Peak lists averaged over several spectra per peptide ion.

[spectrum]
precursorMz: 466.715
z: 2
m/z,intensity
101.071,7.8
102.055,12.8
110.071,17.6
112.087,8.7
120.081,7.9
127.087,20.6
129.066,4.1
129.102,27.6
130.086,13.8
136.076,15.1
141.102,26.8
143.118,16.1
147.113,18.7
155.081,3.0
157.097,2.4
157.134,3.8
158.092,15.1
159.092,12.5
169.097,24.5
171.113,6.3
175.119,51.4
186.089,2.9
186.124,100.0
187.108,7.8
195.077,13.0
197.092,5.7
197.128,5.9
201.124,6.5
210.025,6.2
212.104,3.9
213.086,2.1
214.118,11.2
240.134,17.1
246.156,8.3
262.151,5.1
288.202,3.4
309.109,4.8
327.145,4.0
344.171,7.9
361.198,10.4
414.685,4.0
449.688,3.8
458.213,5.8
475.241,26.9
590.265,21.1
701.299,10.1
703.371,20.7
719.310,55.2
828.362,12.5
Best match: NVEDNWR
Reliability: 99%
Runners-up: -
PTMs: none
Molecular formula: C39H57N13O14
Monoisotopic mass: 931.4148 Da
Cleavages seen: 5 of 6
Interpreted peaks:
ion	m/z
imm. E	102.055
imm. R-NH3	112.087
y1-NH3	158.092
imm. W	159.092
y1	175.119
a2	186.124
b2-NH3	197.092
b2	214.118
y2-NH3	344.171
y2	361.198
y3	475.241
y4	590.265
y5-H2O	701.299
y5	719.310

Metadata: The biological source of the sample is Escherichia coli. How were the ions fragmented? By HCD.